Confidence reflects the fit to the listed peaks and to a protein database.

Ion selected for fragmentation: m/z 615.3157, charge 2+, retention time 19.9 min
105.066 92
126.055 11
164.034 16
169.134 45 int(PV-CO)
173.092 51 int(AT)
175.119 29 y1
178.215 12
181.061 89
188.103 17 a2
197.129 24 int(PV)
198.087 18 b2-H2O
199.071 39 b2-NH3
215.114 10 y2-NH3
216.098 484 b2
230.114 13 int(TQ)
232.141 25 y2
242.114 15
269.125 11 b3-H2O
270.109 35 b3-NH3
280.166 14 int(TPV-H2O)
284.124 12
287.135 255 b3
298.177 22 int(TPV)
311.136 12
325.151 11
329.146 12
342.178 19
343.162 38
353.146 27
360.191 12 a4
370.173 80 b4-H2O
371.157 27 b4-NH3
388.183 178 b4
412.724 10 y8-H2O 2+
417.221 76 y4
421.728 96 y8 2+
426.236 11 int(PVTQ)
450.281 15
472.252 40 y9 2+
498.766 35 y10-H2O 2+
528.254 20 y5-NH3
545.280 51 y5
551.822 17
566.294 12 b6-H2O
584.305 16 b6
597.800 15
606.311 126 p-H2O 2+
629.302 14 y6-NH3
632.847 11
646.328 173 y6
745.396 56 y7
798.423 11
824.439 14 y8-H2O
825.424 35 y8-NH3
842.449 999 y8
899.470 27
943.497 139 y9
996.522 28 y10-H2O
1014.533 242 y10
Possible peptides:
1) SQATPVTQGQGR | high
Modifications: none; Chemical formula: C49H84N18O19; Error: +0.7 ppm; Intensity explained: 89%; Cleavages seen: 9 of 11; Taxon: Mus musculus; Specificity: one end was not made by the enzyme; Order not fixed by the main ion series: S1-Q2, G9-Q10

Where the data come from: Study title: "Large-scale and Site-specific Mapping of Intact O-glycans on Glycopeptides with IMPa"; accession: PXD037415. The study's record names Homo sapiens and Mus musculus. Cleavage enzyme: trypsin. MS2 spectra: HCD, acquired on Orbitrap Fusion Lumos.